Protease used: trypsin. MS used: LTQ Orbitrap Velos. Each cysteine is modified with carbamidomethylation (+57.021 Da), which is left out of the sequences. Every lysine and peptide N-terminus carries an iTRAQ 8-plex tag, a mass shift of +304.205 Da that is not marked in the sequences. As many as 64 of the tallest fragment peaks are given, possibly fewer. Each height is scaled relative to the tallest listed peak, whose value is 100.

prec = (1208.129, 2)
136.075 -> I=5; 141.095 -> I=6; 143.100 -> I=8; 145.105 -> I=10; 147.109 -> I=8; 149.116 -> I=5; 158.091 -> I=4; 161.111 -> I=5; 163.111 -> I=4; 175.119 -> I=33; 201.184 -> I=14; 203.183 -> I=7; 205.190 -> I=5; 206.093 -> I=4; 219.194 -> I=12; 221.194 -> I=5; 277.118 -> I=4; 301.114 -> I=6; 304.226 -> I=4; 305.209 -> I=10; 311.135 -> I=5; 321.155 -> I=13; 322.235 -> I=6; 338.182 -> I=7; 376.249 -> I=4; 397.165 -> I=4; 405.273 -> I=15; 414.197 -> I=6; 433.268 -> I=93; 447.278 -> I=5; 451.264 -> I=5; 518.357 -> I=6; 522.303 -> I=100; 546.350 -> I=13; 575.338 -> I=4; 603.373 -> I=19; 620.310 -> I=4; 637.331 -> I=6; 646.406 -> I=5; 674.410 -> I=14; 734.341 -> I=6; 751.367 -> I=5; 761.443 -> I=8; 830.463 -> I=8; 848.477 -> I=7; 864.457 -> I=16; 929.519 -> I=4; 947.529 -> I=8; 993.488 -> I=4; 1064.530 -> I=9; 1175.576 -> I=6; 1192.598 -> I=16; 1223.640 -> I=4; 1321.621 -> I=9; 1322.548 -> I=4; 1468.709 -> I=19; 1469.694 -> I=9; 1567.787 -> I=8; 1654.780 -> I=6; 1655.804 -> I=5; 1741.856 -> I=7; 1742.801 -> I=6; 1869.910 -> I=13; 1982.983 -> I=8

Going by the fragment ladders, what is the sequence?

Precursor: m/z 1208.129; charge: 2+; neutral mass: 2414.243 Da.

From a start of water plus a proton (19.018), the y ions read from the C-terminal end:
y1 175.119: +156.101 = R
y2 338.182: +163.063 = Y
y3 451.264: +113.082 = L/I
y4 522.303: +71.039 = A
y5 637.331: +115.028 = D
y6 751.367: +114.036 = N
y7 864.457: +113.090 = L/I
y8 993.488: +129.031 = E
y9 1064.530: +71.042 = A
y10 1192.598: +128.068 = Q
y11 1321.621: +129.023 = E
y12 1468.709: +147.088 = F
y13 1567.787: +99.078 = V
y15 1741.856: +174.069 = a gap consistent with S + S
y 1869.910: +128.054 = a gap, perhaps Q, or A + G
y 1982.983: +113.073 = L/I
From the final y ion to the full peptide (MH+): 432.27 = Q with the terminal +304.21

b ladder (N-terminus first), start = proton (1.007):
b1 433.268: +432.261 = Q with the terminal +304.21
b2 546.350: +113.082 = L/I
b3 603.373: +57.023 = G
b4 674.410: +71.037 = A
b5 761.443: +87.033 = S
b6 848.477: +87.034 = S
b7 947.529: +99.052 = V
b9 1223.640: +276.111 = a gap, perhaps E + F

The matched peptide reads QLGASSVFEQAELNDALYR and has a calculated mass of 2414.238 Da. The steps do not tell L from I, so the letters chosen there are not shown by the ladders.

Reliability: 99%
Annotated peaks: 522.303 y4, 433.268 b1, 175.119 y1, 603.373 b3, 1468.709 y12, 864.457 y7, 1192.598 y10, 405.273 a1, 674.410 b4, 321.155 y2-NH3, 1869.910 y17, 546.350 b2, 305.209 tag ion, 1064.530 y9, 1321.621 y11, 1982.983 y18, 830.463 b6-H2O, 1567.787 y13, 761.443 b5, 947.529 b7, 338.182 y2, 848.477 b6, 1741.856 y15, 734.341 y6-NH3, 414.197 internal LNDA, 637.331 y5, 1654.780 y14, 301.114 internal NDA, 518.357 a2, 1175.576 y10-NH3, 136.075 imm(Y), 451.264 y3, 751.367 y6, 993.488 y8, 1223.640 b9, 158.091 y1-NH3, 277.118 internal FE, 929.519 b7-H2O, 620.310 y5-NH3